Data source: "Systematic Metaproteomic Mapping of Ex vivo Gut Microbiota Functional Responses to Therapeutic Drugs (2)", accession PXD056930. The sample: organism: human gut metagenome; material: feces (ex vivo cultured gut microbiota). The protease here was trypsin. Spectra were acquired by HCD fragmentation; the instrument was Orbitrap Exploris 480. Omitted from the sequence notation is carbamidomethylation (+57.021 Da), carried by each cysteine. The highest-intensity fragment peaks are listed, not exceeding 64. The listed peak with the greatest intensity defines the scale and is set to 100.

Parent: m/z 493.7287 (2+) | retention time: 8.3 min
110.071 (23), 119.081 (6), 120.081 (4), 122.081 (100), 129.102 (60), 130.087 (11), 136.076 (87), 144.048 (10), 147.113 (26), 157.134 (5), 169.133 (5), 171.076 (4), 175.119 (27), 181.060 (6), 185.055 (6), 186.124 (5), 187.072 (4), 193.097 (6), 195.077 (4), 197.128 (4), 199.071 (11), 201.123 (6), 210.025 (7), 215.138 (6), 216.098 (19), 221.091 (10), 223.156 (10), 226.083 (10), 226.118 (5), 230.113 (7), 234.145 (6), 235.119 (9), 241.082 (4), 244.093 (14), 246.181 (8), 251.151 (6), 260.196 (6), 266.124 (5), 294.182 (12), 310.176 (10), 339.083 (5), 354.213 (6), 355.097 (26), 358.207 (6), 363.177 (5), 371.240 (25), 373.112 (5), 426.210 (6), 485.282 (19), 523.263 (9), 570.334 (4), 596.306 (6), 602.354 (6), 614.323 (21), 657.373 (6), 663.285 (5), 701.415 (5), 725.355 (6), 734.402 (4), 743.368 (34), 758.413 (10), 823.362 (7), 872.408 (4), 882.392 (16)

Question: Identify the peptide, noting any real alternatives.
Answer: NEEENPVR
Certainty: almost certain, 99%

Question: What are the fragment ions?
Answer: [(175.119, "y1"), (371.240, "y3"), (485.282, "y4"), (614.323, "y5"), (743.368, "y6"), (872.408, "y7"), (244.093, "b2"), (354.213, "y3-NH3"), (596.306, "y5-H2O"), (725.355, "y6-H2O"), (363.177, "y6-H2O 2+"), (226.083, "b2-H2O"), (216.098, "a2")]

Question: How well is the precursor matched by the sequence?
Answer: The error is -3.7 ppm relative to the theoretical m/z of 493.7305.